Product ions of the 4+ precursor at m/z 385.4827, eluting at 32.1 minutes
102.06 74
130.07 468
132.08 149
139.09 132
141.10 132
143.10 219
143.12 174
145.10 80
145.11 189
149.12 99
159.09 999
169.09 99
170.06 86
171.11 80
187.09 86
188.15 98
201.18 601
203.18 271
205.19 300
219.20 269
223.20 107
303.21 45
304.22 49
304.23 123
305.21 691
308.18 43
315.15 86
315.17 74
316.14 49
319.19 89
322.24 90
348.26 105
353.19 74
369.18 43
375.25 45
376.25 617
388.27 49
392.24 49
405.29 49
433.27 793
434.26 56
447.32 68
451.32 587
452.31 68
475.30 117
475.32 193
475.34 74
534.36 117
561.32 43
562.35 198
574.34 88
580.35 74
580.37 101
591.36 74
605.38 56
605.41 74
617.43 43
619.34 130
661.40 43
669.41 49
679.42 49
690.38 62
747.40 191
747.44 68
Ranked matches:
  [+304.2054]-QWAGLVEK[+304.2054]	99%
PTMs: an iTRAQ 8-plex tag on the N-terminus and an iTRAQ 8-plex tag on K8 | Chemical formula: C57[13C]14H115N17[15N]2O18 | Error: -4.0 ppm | Share of listed intensity explained: 37% | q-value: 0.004 | Source protein: Apolipoprotein E (NOP53, A0ABI7Y5R7) | Species: Felis catus
Fragment annotation:
102.06 74 unknown
130.07 468 unknown
132.08 149 unknown
139.09 132 unknown
141.10 132 unknown
143.10 219 unknown
143.12 174 unknown
145.10 80 unknown
145.11 189 unknown
149.12 99 unknown
159.09 999 imm. W
169.09 99 unknown
170.06 86 unknown
171.11 80 unknown
187.09 86 unknown
188.15 98 unknown
201.18 601 unknown
203.18 271 unknown
205.19 300 unknown
219.20 269 unknown
223.20 107 unknown
303.21 45 unknown
304.22 49 unknown
304.23 123 unknown
305.21 691 cleaved tag
308.18 43 unknown
315.15 86 unknown
315.17 74 unknown
316.14 49 unknown
319.19 89 unknown
322.24 90 unknown
348.26 105 unknown
353.19 74 unknown
369.18 43 unknown
375.25 45 unknown
376.25 617 unknown
388.27 49 unknown
392.24 49 unknown
405.29 49 unknown
433.27 793 b(1)+
434.26 56 unknown
447.32 68 unknown
451.32 587 y(1)+
452.31 68 unknown
475.30 117 unknown
475.32 193 unknown
475.34 74 unknown
534.36 117 unknown
561.32 43 unknown
562.35 198 y(2)-H2O+
574.34 88 unknown
580.35 74 y(2)+
580.37 101 unknown
591.36 74 a(2)+
605.38 56 unknown
605.41 74 unknown
617.43 43 unknown
619.34 130 b(2)+
661.40 43 y(3)-H2O+
669.41 49 unknown
679.42 49 y(3)+
690.38 62 b(3)+
747.40 191 b(4)+
747.44 68 unknown

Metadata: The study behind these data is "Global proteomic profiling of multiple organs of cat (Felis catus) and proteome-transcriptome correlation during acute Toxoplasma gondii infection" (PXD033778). In terms of species, the sample is from Felis catus. Sample conditions: time: 7 days post-infection. The enzyme used for digestion was trypsin. The instrument used was TripleTOF 5600.